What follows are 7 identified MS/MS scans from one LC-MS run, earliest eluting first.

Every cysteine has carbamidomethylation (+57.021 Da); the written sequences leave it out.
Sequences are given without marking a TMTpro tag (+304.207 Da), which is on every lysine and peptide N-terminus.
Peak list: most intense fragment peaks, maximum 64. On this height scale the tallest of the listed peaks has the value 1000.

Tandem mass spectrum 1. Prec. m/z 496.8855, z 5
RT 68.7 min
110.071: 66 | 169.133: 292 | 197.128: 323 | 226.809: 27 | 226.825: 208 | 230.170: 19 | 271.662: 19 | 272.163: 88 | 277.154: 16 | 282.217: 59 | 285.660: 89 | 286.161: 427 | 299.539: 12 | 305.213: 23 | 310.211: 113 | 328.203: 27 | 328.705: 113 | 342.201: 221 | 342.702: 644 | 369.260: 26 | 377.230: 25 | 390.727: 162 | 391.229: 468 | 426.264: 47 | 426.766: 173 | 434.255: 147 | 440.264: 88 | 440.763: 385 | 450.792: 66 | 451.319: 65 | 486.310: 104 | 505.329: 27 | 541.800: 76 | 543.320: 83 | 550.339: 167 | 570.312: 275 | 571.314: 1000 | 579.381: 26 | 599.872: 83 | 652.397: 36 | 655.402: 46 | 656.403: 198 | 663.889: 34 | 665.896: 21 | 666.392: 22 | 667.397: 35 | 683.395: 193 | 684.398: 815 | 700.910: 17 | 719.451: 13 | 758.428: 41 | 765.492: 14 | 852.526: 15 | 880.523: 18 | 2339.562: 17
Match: KYAQVMADVTGEQK
Confidence: 0.90
Not ruled out: nothing close
Annotated peaks:
305.213 intact tag
369.260 b1++
450.792 b2++
451.319 y1
486.310 b3++
550.339 b4++
579.381 y2
599.872 b5++
700.910 b7++
758.428 b8++

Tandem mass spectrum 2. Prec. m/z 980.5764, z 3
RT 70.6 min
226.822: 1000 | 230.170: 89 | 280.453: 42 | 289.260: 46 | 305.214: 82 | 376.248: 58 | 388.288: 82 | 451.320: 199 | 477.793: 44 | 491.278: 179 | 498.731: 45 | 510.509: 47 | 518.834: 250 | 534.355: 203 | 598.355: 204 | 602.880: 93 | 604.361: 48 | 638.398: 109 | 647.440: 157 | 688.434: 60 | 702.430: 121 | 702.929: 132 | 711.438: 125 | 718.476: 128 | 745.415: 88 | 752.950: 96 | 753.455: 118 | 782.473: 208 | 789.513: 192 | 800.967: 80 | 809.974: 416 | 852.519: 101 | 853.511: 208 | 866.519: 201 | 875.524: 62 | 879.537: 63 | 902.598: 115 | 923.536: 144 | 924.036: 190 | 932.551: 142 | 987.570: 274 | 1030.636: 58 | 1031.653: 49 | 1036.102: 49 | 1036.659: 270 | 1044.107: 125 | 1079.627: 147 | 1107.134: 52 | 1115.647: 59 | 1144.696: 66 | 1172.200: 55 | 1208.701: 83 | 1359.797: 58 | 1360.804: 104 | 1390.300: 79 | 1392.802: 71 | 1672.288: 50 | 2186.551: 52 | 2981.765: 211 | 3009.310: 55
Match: ADLKPAAQTNINQLAAIM[+15.9949]K
Confidence: 0.99
Not ruled out: nothing close
Annotated peaks:
305.214 intact tag
376.248 b1
451.320 y1
491.278 b2
518.834 b4++
534.355 y2-CH4SO
598.355 y2
602.880 b6++
604.361 b3
638.398 b7++
647.440 y3-CH4SO
702.430 b8++
702.929 b8++ isotope
711.438 y3
718.476 y4-CH4SO
752.950 b9++
753.455 b9++ isotope
782.473 y4
789.513 y5-CH4SO
800.967 b10-H2O++
809.974 b10++
853.511 y5
866.519 b11++
902.598 y6-CH4SO
923.536 b12++
924.036 b12++ isotope
987.570 b13++
1036.659 b4
1044.107 b14++
1079.627 b15++
1144.696 y8-CH4SO
1208.701 y8

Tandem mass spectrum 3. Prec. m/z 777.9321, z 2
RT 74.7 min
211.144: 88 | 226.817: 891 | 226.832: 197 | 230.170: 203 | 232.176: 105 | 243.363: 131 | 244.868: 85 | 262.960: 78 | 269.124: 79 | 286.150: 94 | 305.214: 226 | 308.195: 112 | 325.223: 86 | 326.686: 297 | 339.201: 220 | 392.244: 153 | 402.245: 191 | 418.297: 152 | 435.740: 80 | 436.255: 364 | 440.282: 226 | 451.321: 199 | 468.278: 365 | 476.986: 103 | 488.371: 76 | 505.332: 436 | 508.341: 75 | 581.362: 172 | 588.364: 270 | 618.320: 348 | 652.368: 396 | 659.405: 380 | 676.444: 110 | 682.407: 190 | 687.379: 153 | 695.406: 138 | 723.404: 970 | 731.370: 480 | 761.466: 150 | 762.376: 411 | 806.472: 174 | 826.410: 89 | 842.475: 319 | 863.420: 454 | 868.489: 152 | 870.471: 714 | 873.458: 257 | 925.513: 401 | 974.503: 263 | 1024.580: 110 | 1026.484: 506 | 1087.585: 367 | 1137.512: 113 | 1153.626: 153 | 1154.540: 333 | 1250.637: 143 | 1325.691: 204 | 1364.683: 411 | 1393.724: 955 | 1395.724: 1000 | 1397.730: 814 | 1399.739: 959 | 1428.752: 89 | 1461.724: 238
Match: YLTWGVEVQR
Confidence: 0.99
Not ruled out: nothing close
Annotated peaks:
286.150 y2-NH3
305.214 intact tag
402.245 y3
440.282 a1
468.278 b1
581.362 b2
682.407 b3
687.379 y6
868.489 b4
873.458 y7
925.513 b5
974.503 y8
1024.580 b6
1087.585 y9
1153.626 b7

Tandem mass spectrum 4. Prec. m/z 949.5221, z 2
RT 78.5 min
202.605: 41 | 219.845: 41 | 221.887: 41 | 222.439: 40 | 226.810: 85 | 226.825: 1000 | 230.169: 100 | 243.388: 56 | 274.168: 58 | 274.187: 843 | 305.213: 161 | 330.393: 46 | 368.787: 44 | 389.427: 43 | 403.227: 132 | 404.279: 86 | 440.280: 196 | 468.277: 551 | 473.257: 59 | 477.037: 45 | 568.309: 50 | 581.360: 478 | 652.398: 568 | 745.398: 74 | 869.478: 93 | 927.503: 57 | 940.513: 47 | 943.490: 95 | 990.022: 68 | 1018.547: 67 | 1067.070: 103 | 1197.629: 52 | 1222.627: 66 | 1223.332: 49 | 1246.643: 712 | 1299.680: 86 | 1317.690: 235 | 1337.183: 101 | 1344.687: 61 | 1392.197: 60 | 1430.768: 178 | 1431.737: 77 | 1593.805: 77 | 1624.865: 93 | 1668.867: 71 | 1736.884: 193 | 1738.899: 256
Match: YLAPMTTASVGLDVR
Confidence: 0.90
Not ruled out: nothing close
Annotated peaks:
274.187 y2
305.213 intact tag
440.280 a1
468.277 b1
581.360 b2
652.398 b3
940.513 prec-H2O++
1018.547 y10
1246.643 y12
1299.680 y13-H2O
1317.690 y13
1430.768 y14
1624.865 b13

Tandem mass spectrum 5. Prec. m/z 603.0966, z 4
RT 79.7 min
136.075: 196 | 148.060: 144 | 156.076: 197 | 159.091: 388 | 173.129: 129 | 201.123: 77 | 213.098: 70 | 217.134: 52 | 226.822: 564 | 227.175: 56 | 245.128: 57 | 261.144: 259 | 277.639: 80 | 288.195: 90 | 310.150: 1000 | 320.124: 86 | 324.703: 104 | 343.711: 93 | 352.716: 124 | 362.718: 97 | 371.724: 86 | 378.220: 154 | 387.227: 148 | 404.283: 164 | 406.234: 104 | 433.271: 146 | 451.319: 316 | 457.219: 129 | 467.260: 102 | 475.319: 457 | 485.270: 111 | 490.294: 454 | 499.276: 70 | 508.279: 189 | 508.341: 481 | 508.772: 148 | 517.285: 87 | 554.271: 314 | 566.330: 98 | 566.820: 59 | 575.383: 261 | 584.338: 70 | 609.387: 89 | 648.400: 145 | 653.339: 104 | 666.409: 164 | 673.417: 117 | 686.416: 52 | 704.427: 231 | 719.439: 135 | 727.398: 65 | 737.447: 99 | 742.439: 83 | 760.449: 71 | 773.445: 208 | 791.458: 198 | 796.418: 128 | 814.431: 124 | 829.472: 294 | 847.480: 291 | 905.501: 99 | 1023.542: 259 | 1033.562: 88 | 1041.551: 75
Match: VAPTSSWVLIQGEAGTGK
Confidence: 0.99
Not ruled out: nothing close
Annotated peaks:
159.091 imm. W
324.703 y4-H2O++
404.283 b1
451.319 y1
475.319 b2
508.341 y2
517.285 y8-H2O++
609.387 y3
648.400 y4-H2O
666.409 y4
673.417 b4
719.439 y5-H2O
737.447 y5
742.439 b5-H2O
760.449 b5
829.472 b6-H2O
847.480 b6
905.501 y7-H2O
1033.562 b7
Probably co-isolated: QGITSYSLVPFPGH [z=3] - y1 156.076, y2 213.098, y3 310.150, y4 457.219, b2 490.294, y5 554.271, y6 653.339, b4 704.427, b5 791.458, b7 1041.551

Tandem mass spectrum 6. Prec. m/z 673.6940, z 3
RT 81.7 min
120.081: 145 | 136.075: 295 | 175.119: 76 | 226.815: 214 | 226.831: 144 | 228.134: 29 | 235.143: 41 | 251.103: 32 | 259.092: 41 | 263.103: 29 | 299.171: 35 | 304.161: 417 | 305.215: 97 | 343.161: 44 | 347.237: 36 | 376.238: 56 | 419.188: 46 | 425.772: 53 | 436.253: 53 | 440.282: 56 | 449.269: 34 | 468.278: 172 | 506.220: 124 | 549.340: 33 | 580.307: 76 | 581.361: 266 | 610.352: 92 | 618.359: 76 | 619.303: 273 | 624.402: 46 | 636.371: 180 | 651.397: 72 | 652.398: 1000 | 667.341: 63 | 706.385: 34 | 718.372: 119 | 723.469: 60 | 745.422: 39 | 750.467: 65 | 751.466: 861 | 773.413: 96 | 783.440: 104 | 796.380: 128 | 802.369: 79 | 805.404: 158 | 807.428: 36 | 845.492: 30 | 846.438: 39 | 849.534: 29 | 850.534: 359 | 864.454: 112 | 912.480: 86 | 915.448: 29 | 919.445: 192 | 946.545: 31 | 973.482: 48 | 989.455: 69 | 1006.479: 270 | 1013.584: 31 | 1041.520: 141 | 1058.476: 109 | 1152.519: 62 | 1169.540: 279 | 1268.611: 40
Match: YLAVVYSNSVLSDER
Confidence: 0.99
Not ruled out: nothing close
Annotated peaks:
136.075 imm. Y
175.119 y1
251.103 int. YS
304.161 y2
305.215 intact tag
419.188 y3
440.282 a1
468.278 b1
506.220 y4
581.361 b2
619.303 y5
624.402 a3
652.398 b3
718.372 y6
723.469 a4
751.466 b4
805.404 y7
850.534 b5
919.445 y8
989.455 y9-NH3
1006.479 y9
1152.519 y10-NH3
1169.540 y10
1268.611 y11
Probably co-isolated: TGFYMSLIGTPDEQR [z=3] - b3 610.352, b4 773.413, y7 802.369, y8 915.448

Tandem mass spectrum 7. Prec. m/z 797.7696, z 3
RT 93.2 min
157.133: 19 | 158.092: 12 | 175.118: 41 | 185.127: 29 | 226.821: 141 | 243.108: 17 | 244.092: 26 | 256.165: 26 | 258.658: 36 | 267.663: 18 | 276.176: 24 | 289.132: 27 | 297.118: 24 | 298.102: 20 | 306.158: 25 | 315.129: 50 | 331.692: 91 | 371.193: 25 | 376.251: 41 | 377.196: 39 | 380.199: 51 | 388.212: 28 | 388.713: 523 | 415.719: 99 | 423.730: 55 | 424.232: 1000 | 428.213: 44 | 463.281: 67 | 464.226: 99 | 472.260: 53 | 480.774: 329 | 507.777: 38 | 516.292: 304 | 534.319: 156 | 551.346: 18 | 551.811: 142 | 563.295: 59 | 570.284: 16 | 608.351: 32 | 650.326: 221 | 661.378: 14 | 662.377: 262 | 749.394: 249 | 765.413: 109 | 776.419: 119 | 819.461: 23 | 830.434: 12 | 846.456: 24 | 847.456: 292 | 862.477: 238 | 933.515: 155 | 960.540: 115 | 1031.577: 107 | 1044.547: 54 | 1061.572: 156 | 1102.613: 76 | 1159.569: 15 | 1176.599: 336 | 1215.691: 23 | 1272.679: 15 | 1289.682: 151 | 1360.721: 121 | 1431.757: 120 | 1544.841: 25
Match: ASAQNALAAIDQAIVSVSAMR
Confidence: 0.99
Not ruled out: nothing close
Annotated peaks:
157.133 int. AL-CO
158.092 y1-NH3
175.118 y1
185.127 int. AL
243.108 int. QN
244.092 int. DQ
256.165 int. ALA
289.132 y2-NH3
306.158 y2
315.129 int. DQA
371.193 int. AAID
376.251 b1
377.196 y3
428.213 int. AIDQ
463.281 b2
464.226 y4
534.319 b3
563.295 y5
650.326 y6
662.377 b4
749.394 y7
776.419 b5
819.461 a6
830.434 b6-NH3
847.456 b6
862.477 y8
933.515 y9
960.540 b7
1031.577 b8
1044.547 y10-NH3
1061.572 y10
1102.613 b9
1159.569 y11-NH3
1176.599 y11
1215.691 b10
1289.682 y12
1360.721 y13
1431.757 y14
1544.841 y15

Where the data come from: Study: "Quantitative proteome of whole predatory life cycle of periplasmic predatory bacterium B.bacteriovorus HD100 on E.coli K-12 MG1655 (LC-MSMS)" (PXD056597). The sample material stems from Bdellovibrio bacteriovorus HD100. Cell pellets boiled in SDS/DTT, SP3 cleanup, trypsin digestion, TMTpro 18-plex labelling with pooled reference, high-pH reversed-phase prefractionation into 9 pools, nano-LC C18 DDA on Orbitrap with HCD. Experimental condition: strain: HD100 and K-12 MG1655; material: cell pellet; genotype: wild type; medium: Ca/HEPES buffer. Proteins were digested with trypsin. What were the spectra measured on? Orbitrap Fusion Lumos.